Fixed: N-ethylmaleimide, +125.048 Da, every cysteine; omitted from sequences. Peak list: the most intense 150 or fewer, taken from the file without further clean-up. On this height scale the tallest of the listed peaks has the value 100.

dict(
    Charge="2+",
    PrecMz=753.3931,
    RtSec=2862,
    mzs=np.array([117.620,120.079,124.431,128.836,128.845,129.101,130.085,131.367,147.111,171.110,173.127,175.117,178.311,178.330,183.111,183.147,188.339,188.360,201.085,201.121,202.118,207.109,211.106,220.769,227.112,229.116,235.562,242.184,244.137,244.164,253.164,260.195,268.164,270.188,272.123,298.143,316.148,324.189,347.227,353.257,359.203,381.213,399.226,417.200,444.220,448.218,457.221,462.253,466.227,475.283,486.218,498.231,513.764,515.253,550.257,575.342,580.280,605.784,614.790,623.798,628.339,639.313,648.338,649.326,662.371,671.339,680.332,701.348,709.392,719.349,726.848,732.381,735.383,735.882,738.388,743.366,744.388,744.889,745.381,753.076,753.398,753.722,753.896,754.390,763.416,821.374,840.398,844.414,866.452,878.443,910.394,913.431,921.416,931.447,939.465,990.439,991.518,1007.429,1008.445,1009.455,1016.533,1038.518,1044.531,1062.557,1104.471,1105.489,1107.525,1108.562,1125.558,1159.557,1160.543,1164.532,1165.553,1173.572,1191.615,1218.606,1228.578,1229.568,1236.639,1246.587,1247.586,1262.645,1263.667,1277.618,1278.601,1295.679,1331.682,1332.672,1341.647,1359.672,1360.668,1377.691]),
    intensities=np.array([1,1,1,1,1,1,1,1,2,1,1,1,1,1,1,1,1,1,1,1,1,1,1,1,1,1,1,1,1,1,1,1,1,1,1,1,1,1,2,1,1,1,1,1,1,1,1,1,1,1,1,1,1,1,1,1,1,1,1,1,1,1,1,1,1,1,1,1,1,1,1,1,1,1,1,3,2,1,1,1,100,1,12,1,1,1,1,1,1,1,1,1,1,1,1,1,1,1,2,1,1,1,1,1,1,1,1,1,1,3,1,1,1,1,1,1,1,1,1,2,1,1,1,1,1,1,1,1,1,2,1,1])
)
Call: SRAEALDTSLDSLK
ID confidence: high
PTMs: none
Formula: C62H108N18O25
Bond coverage: 12 of 13
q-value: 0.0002
Neutral mass: 1504.772 Da
Residues the ladder does not order: S1-R2
Ion assignments: 129.101 y1-H2O, 130.085 y1-NH3, 147.111 y1, 173.127 int(SL-CO), 183.111 int(SL-H2O), 201.085 int(AE), 201.121 int(SL), 227.112 b2-NH3, 229.116 int(LD), 242.184 y2-H2O, 244.137 b2, 260.195 y2, 272.123 int(AEA), 316.148 int(SLD), 347.227 y3, 444.220 b4, 457.221 b9-H2O(2+), 462.253 y4, 466.227 b9(2+), 498.231 b5-NH3, 513.764 b10-H2O(2+), 515.253 b5, 575.342 y5, 580.280 b11(2+), 614.790 b12-H2O(2+), 623.798 b12(2+), 628.339 b6, 662.371 y6, 671.339 b13-H2O(2+), 680.332 b13(2+), 743.366 b7, 744.388 parent-H2O(2+), 744.889 parent-H2O(2+) 13C, 763.416 y7, 844.414 b8, 878.443 y8, 913.431 b9-H2O, 931.447 b9, 991.518 y9, 1016.533 a10, 1044.531 b10, 1062.557 y10, 1159.557 b11, 1191.615 y11, 1228.578 b12-H2O, 1246.587 b12, 1247.586 b12 13C, 1262.645 y12, 1331.682 a13, 1341.647 b13-H2O, 1359.672 b13, 1360.668 b13 13C

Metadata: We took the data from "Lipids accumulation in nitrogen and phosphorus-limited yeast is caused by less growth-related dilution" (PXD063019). Species in the dataset: Yarrowia lipolytica and Rhodotorula toruloides. Cryomilled cells lysed in SDS, reduced, NEM-alkylated, methanol-chloroform precipitated, UPS2 spiked, LysC/trypsin digested, medium-pH reverse-phase fractionated into 24 fractions; label-free DDA on nLC-1200 with Orbitrap Fusion Lumos, 90-min gradient. Sample conditions: strain: IFO0880; material: cells; method: label-free data-dependent acquisition, Orbitrap Fusion Lumos. The protease used was trypsin. Fragmentation technique: HCD.